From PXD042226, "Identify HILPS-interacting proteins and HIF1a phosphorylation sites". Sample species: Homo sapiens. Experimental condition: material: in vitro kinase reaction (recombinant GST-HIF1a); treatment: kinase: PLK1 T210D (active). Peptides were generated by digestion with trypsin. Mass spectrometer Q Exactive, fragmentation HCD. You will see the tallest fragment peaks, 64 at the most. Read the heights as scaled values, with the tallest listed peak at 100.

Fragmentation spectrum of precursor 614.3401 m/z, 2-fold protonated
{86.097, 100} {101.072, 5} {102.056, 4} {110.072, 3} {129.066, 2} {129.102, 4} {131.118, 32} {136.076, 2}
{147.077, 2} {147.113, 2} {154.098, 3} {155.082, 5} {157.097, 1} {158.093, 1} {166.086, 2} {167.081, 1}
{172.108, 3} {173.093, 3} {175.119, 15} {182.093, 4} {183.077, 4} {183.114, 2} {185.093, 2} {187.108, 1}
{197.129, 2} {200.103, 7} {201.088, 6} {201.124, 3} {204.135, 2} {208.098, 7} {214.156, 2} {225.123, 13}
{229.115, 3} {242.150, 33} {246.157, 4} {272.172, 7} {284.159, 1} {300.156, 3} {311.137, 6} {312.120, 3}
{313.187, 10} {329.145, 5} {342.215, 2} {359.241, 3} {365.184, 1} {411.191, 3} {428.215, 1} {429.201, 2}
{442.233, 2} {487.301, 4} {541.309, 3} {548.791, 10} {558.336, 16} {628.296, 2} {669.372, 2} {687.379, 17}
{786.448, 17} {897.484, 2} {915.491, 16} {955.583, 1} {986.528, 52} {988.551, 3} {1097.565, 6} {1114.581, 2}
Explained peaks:
* 175.119 = y1 +R
* 246.157 = y2 +A
* 359.241 = y3 +L
* 487.301 = y4 +Q
* 558.336 = y5 +A
* 687.379 = y6 +E
* 786.448 = y7 +V
* 915.491 = y8 +E
* 986.528 = y9 +A
* 1114.581 = y10 +Q
* 242.150 = b2 +IQ
* 313.187 = b3 +A
* 442.233 = b4 +E
* 158.093 = y1-NH3
* 342.215 = y3-NH3
* 669.372 = y6-H2O
* 897.484 = y8-H2O
* 1097.565 = y10-NH3
* 548.791 = y10-H2O++
* 225.123 = b2-NH3
* 214.156 = a2
* 172.108 = QA-CO internal
* 173.093 = AE-CO internal
* 183.077 = AE-H2O internal
* 200.103 = QA internal
* 201.088 = AE internal
* 300.156 = AEV internal
* 311.137 = QAE-H2O internal
* 329.145 = QAE internal
* 428.215 = QAEV internal
* 429.201 = AEVE internal
* 86.097 = imm L/I
* 101.072 = imm Q
* 102.056 = imm E
Proposed peptides: {"IQAEVEAQLAR": "99%"}
Calculated monoisotopic mass: 1226.6619 Da | Mass error: +3.0 ppm | Share of listed intensity explained: 78% | Bond coverage: 10 of 10 | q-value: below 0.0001 | Source protein: Unconventional myosin-VI (MYO6, Q9UM54) | Protein positions: 981-991 | Taxon: Homo sapiens | Neutral mass: 1226.666 Da